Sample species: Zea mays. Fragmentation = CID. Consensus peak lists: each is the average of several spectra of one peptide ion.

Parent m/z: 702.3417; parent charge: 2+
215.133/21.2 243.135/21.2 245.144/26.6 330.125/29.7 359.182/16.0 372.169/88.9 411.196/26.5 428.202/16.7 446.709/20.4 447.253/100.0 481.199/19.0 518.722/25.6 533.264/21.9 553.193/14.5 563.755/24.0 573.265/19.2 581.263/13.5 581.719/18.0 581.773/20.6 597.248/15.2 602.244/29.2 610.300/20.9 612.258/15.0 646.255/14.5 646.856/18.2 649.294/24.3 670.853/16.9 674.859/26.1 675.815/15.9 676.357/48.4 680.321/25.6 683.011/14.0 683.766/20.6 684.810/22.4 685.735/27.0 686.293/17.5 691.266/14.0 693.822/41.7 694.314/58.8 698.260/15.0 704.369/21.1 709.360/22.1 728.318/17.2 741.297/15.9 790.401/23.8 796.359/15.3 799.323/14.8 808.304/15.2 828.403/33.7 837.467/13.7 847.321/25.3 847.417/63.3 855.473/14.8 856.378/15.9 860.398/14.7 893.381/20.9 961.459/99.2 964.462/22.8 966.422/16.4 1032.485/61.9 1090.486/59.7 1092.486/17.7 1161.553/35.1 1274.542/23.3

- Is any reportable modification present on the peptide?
  No, there is none to report.

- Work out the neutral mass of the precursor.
  The m/z less the proton mass (1.00728), all multiplied by 2, is 1402.669 Da.

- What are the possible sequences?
  LEEANGNTQSVNK
How sure: 0.99
Not ruled out: none

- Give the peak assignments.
  y4 = 447.253 | y6 = 676.357 | y7 = 790.401 | y8 = 847.417 | y9 = 961.459 | y10 = 1032.485 | y11 = 1161.553 | y11++ = 581.263 | b2 = 243.135 | b3 = 372.169 | b7 = 728.318 | b6-NH3 = 597.248 | a2 = 215.133 | prec-NH3++ = 693.822 | internal EEA = 330.125 | prec-NH3++ isotope = 694.314

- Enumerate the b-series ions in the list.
  b2, b3 and b7.